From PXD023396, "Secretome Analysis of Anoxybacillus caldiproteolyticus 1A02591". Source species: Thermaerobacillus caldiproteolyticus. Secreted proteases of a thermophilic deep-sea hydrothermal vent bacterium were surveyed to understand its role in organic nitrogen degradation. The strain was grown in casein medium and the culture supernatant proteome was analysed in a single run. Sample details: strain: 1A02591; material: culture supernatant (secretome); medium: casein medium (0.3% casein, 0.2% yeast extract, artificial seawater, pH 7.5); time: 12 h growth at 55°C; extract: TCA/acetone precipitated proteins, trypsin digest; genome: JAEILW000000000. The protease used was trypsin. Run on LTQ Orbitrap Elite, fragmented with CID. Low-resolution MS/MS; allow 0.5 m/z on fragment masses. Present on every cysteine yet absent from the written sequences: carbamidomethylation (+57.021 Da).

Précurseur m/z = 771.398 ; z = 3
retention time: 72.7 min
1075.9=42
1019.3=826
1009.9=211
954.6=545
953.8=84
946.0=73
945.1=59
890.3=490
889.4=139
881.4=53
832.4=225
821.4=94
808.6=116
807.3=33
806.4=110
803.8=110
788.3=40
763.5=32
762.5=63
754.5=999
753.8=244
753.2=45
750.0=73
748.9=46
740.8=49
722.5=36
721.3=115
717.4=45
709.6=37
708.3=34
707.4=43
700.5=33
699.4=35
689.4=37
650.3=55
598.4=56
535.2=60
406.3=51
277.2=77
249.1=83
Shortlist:
  YLEEN[Deamidated]GVPTQDEKPIPNVIR	fairly high, 85%
Modifications: deamidation on N5 | Formula: C102H162N26O35 | Calculated monoisotopic mass: 2311.1696 Da | Share of listed intensity explained: 29% | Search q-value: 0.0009 | Protein match: Catechol 2,3-dioxygenase-like lactoylglutathione lyase family enzyme (HNR31_001894, A0A7W0BY06) | Residues: 86-105 | Observed mass: 2311.172 Da | Order taken from the database: Y1-L2, P8-K13, P14-I15, P16-R20
Labelled peaks:
m/z 753.8: y_13^2
m/z 832.4: y_15^2
m/z 889.4: y_16^2
m/z 808.6: y_7
m/z 803.8: y_14^2
m/z 806.4: b_7
m/z 953.8: y_17^2
m/z 249.1: a_2
m/z 277.2: b_2
m/z 535.2: b_4
m/z 945.1: y_17-H2O^2
m/z 598.4: y_5
m/z 650.3: b_5
m/z 406.3: b_3
m/z 753.2: b_13^2
m/z 707.4: b_6
m/z 788.3: b_7-H2O
m/z 807.3: b_7 isotope